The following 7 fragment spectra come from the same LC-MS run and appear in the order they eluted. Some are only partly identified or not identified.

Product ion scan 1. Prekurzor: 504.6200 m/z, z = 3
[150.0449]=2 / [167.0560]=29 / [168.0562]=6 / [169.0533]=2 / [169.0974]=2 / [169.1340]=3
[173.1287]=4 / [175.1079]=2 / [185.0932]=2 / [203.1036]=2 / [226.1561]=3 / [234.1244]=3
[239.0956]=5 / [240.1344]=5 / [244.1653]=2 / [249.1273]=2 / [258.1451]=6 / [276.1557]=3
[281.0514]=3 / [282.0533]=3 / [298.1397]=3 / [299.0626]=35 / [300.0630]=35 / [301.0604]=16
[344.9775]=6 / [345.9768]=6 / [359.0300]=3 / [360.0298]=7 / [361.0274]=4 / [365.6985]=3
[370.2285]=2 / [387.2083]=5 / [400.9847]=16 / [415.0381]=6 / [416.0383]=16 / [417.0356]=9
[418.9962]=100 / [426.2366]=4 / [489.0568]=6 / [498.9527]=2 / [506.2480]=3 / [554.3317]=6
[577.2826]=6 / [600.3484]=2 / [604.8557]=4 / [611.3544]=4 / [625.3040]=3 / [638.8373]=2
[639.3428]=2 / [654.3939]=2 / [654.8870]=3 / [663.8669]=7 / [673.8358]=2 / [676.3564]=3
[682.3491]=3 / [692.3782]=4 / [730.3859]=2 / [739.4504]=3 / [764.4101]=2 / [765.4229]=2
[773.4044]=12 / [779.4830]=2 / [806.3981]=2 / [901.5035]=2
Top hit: KPAEK[+57.0215]KPVATEEK (confidence 70%)
Fragment annotation:
276.16	y2
203.10	y3^2
506.25	y4
577.28	y5
676.36	y6
773.40	y7
387.21	y7^2
901.50	y8
692.38	y12^2
226.16	b2
426.24	b4
611.35	b5
739.45	b6
370.23	b6^2
554.33	b10^2
258.15	y2-H2O

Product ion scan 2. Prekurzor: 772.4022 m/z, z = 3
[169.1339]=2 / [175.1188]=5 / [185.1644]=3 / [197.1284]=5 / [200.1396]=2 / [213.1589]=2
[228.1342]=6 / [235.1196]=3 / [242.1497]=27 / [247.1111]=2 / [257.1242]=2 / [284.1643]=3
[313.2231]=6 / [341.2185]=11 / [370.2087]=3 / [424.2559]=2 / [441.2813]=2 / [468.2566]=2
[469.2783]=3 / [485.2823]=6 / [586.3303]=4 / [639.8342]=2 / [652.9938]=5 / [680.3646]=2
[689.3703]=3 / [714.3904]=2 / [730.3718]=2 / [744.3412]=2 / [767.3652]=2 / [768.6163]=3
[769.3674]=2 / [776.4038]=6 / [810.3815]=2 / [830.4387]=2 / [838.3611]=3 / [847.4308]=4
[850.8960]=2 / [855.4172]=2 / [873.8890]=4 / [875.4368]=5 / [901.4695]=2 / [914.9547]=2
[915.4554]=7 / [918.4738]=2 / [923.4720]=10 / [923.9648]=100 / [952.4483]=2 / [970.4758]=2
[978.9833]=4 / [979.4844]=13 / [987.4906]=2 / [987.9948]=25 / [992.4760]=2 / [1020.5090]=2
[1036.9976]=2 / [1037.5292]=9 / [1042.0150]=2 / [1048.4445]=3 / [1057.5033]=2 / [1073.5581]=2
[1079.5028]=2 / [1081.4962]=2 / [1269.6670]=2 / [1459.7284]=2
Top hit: NILQQLQN[+0.9840]MNIIDFDPKGGR (confidence 25%); else NILQQLQNMN[+0.9840]IIDFDPKGGR (confidence 20%); else NILQQLQNMNIIDFDPKGGR with an M+1 precursor (confidence 15%); else NILQQLQ[+0.9840]NMNIIDFDPKGGR (confidence 5%)
Fragment annotation (best match):
175.12	y1
776.40	y7
923.96	y16^2
987.99	y17^2
228.13	b2
341.22	b3
469.28	b4
987.49	y9-NH3
914.95	y16-H2O^2
915.46	y16-NH3^2
978.98	y17-H2O^2
979.48	y17-NH3^2
200.14	a2
313.22	a3
441.28	a4
242.15	internal LQ
257.12	internal QQ
370.21	internal LQQ

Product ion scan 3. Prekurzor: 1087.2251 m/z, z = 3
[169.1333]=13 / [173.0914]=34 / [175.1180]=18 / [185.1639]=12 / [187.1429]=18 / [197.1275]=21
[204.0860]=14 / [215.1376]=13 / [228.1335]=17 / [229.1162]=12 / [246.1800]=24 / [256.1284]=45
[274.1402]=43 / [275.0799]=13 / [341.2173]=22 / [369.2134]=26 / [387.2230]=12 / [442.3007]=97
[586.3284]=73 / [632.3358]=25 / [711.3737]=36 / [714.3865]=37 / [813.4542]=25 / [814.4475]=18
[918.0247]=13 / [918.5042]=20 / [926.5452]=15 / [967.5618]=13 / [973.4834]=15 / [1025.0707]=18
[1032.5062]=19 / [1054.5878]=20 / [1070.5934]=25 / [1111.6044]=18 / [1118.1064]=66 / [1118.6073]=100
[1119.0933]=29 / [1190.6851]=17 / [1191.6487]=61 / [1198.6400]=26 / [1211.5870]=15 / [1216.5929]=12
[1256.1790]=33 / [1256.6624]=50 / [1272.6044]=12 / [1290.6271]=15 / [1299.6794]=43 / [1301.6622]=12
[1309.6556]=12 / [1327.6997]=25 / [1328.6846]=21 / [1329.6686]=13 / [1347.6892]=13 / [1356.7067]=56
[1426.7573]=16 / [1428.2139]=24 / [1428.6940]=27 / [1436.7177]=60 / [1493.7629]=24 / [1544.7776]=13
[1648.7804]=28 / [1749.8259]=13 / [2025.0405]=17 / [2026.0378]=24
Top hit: TATLC[+57.0215]NSEFGEDVYIFRPLQFNTLPVVK with an M+1 precursor (confidence 90%)
Modifications: carbamidomethylation on C5; Monoisotopic mass: 3257.6431 Da; Source protein: SNU114 homolog (LOC104242211, A0A1U7Y0V7)
Fragment annotation:
246.18	y2
442.30	y4
918.02	y15^2
967.56	y16^2
1025.07	y17^2
1118.11	y19^2
1191.65	y20^2
1299.68	y22^2
1356.71	y23^2
1436.72	y24^2
173.09	b2
274.14	b3
387.22	b4
1347.69	y23-H2O^2
1428.21	y24-NH3^2
256.13	b3-H2O
369.21	b4-H2O
1118.61	y19^2+i

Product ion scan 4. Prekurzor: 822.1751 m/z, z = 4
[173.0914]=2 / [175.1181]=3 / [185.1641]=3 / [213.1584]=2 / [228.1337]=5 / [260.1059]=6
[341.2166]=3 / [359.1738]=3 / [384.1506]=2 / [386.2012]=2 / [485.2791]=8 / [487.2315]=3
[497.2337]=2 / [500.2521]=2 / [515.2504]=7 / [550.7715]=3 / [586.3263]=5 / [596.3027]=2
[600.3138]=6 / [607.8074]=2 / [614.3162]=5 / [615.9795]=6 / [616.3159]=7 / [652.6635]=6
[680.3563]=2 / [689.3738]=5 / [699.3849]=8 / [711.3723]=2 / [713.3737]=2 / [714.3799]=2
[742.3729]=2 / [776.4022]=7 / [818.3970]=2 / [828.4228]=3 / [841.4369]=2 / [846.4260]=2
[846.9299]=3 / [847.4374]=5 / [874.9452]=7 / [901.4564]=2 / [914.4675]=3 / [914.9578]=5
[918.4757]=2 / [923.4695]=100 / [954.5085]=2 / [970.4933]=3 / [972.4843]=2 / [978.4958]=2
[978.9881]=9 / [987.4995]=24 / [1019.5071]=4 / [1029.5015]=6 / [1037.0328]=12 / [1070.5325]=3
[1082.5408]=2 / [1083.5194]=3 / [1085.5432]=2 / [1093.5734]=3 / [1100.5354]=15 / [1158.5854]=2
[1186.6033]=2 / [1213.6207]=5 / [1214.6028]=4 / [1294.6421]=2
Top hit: ELPQNKNIVATH[+15.9949]TDGPEVLIWDIEAQPNK (confidence 15%); else ELP[+15.9949]QNKNIVATHTDGPEVLIWDIEAQPNK (confidence 10%); else ELPQNKNIVATHTDGP[+15.9949]EVLIWDIEAQPNK (confidence 10%)
Fragment annotation (best match):
1100.54	y9
550.77	y9^2
1213.62	y10
1037.03	b19^2
1093.57	b20^2

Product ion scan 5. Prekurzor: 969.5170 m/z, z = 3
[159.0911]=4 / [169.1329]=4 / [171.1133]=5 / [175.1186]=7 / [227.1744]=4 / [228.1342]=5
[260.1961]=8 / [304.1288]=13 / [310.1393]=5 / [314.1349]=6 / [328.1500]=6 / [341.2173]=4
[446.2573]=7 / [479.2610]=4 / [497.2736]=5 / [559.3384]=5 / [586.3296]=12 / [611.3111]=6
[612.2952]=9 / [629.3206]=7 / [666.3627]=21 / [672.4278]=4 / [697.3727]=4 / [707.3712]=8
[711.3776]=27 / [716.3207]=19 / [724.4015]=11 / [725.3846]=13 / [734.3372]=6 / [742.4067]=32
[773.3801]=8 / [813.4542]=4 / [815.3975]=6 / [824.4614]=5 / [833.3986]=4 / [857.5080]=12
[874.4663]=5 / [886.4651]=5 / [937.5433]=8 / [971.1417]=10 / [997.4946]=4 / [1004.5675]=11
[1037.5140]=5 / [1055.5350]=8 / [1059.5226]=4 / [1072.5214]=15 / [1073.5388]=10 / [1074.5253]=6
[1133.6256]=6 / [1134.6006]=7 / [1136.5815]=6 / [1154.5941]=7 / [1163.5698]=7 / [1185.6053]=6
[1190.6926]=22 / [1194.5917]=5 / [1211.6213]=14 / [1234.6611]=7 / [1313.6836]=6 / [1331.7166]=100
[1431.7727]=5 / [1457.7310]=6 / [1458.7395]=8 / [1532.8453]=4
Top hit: AGATTLNIPDTVGYTVPTEFGQLIADIK with an M+1 precursor (confidence 99%)
Modifications: none; Monoisotopic mass: 2904.5121 Da
Fragment annotation:
260.20	y2
446.26	y4
559.34	y5
672.43	y6
857.51	y8
1004.57	y9
1133.63	y10
1234.66	y11
1331.72	y12
666.36	y12^2
629.32	b7
742.41	b8
1055.54	b11
1154.59	b12
1211.62	b13
497.27	b6-H2O
611.31	b7-H2O
612.30	b7-NH3
724.40	b8-H2O
725.38	b8-NH3
1037.51	b11-H2O
1136.58	b12-H2O
1194.59	b13-NH3
1457.73	b15-H2O
227.17	internal LI
228.13	internal LN
310.14	internal PTE-H2O
314.13	internal PDT
328.15	internal PTE
341.22	internal LNI
1458.74	b15-H2O+i

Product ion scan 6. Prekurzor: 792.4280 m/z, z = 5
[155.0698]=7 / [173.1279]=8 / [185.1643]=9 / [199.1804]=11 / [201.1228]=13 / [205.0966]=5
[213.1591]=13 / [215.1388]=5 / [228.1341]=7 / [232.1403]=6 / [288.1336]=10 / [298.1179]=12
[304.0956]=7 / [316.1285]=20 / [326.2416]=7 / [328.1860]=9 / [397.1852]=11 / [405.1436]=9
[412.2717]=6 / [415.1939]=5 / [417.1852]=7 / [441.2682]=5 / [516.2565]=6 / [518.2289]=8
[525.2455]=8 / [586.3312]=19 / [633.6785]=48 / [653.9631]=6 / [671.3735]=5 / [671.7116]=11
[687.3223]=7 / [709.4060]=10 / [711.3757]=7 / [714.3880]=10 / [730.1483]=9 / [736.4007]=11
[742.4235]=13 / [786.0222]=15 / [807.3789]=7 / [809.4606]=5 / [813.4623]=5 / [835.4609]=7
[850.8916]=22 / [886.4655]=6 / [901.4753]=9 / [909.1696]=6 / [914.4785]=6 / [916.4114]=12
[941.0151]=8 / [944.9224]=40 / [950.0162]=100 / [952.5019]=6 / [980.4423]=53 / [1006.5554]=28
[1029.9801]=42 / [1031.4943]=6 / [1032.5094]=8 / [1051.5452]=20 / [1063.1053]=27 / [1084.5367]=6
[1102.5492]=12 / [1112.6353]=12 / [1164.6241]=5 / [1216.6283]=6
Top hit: GFLGQSQLEAALTGMDLVIIPAGIPRKPGMTRDDLFK with an M+2 precursor (confidence 50%); else GFLGQSELEAALTGMDLVIIPAGIPRKPGMTRDDLFK with an M+1 precursor (confidence 5%)
Fragment annotation (best match):
950.02	y17^2
633.68	y17^3
1006.56	y18^2
671.37	y18^3
1063.11	y19^2
1112.64	y20^2
205.10	b2
1102.55	b11
941.02	y17-H2O^2
1084.54	b11-H2O
304.10	internal GMD
326.24	internal LVI
328.19	internal DLV
405.14	internal TGMD
441.27	internal DLVI
671.71	y18^3+i

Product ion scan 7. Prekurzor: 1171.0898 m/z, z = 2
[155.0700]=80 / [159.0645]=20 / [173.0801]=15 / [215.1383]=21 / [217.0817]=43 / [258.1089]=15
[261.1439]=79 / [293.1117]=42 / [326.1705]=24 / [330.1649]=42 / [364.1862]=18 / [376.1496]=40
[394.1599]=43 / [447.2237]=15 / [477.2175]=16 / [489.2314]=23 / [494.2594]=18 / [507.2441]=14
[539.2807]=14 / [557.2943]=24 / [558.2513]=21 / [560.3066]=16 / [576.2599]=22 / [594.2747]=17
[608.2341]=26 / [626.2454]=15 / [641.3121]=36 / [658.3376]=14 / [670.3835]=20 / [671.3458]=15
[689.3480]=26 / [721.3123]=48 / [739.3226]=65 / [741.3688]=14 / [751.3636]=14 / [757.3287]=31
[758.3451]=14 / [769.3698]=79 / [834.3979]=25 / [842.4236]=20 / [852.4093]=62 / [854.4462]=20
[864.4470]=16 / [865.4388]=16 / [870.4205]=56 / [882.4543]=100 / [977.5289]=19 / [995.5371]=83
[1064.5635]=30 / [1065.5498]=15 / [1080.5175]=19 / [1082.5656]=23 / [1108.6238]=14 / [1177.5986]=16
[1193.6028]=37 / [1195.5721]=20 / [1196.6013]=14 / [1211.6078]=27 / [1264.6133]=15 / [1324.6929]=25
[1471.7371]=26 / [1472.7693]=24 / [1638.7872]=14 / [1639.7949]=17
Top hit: YETLSYLPDLSVEQLLSEIE (confidence 99%)
Modifications: none; Monoisotopic mass: 2340.1624 Da; Source protein: Ribulose bisphosphate carboxylase small subunit, chloroplastic (rbcS, A0A0S4IJL0)
Fragment annotation:
261.14	y2
477.22	y4
1471.74	y13
293.11	b2
394.16	b3
507.24	b4
594.27	b5
757.33	b6
870.42	b7
1195.57	b10
1638.79	b14
376.15	b3-H2O
489.23	b4-H2O
576.26	b5-H2O
739.32	b6-H2O
852.41	b7-H2O
1264.61	b11-H2O
842.42	a7
326.17	internal LPD
330.16	internal LSE
364.19	internal LSY
641.31	internal PDLSVE
1639.79	b14+i

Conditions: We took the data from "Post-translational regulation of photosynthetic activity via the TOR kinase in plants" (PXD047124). The sample derives from Nicotiana benthamiana. Sample conditions: material: leaf; treatment: vehicle (DMSO). The proteins underwent trypsin digestion. Fragmentation: HCD; instrument: Q Exactive.